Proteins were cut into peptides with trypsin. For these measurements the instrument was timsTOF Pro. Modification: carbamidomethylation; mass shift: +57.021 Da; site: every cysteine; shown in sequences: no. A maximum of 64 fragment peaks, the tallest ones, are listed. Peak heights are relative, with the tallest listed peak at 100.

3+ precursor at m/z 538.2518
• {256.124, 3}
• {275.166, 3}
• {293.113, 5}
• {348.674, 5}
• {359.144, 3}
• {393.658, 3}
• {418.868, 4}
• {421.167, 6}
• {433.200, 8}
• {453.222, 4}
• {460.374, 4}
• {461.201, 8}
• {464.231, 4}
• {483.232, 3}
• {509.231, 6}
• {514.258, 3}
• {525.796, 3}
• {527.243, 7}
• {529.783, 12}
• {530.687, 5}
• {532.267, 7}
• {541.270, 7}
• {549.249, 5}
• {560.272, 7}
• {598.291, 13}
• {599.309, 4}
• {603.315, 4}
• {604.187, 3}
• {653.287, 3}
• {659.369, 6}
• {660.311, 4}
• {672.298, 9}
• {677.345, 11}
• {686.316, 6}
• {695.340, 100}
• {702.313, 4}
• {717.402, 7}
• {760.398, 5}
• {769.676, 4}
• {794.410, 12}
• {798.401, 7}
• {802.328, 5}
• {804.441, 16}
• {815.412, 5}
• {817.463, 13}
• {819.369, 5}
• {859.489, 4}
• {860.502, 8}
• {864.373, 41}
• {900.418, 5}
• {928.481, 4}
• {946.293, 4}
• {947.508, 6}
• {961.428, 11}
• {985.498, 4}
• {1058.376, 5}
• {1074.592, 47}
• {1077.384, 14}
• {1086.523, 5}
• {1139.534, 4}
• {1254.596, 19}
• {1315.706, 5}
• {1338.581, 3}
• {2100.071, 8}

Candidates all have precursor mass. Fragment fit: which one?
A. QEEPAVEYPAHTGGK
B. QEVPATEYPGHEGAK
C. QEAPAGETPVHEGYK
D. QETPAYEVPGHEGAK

Answer D: QETPAYEVPGHEGAK.

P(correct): 99%
Assignments: y3 275.166, y9-H2O²⁺ 453.222, int PAYE 461.201, b5-H2O 509.231, b5 527.243, y5 541.270, y6 598.291, b6-H2O 672.298, y7-H2O 677.345, y7 695.340, y8 794.410, b7-NH3 802.328, b8-H2O 900.418, y10 1086.523, y11-H2O 1139.534, y12 1254.596, b12 1338.581